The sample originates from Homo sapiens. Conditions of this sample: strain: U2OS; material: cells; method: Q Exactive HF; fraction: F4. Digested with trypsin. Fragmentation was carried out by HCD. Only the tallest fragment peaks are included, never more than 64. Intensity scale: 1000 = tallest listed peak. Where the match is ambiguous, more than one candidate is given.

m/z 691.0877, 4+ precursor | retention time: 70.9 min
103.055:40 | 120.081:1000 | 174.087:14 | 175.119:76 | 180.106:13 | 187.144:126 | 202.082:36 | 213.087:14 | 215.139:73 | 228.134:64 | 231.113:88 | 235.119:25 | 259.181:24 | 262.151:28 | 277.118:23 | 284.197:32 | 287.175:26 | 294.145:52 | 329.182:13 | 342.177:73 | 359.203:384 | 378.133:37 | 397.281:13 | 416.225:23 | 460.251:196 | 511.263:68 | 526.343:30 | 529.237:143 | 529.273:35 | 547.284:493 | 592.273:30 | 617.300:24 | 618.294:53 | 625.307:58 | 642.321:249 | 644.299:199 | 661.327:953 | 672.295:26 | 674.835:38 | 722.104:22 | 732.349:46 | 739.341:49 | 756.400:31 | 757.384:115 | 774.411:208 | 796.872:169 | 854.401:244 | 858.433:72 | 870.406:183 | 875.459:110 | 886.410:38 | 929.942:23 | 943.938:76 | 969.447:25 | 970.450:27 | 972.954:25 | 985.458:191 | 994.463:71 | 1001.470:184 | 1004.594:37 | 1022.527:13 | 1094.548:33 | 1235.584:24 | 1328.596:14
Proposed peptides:
1. RENELPDFPHIDEFFTLNSTPSR, probability 99%
Modified residues: none
Theoretical neutral mass: 2760.3144 Da
Matched intensity: 89%
Bonds covered: 17 of 22
Taxon: Homo sapiens
Measured neutral mass: 2760.322 Da
Order taken from the database: R1-E4, P6-D7, P9-H10
Peak annotations:
120.081 immonium F
661.327 y6
547.284 y5
359.203 y3
642.321 b5
854.401 b7
774.411 y7
644.299 y6-17
460.251 y4
985.458 b16-18(2+)
1001.470 b8
870.406 b14(2+)
796.872 b13(2+)
529.237 b4
187.144 internal TL-28
757.384 y7-17
875.459 y8
943.938 b15(2+)
175.119 y1
342.177 y3-17
215.139 internal TL
858.433 y8-17
994.463 b16(2+)
228.134 internal LN
618.294 b10(2+)
739.341 internal PHIDEF
732.349 b12(2+)
674.835 b11(2+)
202.082 internal NS
529.273 y5-18
756.400 y7-18
592.273 internal PHIDE
262.151 y2
235.119 internal PH
1235.584 b10
277.118 internal EF
174.087 internal NS-28
213.087 internal PD
329.182 internal TLN
180.106 y3(2+)
1022.527 y9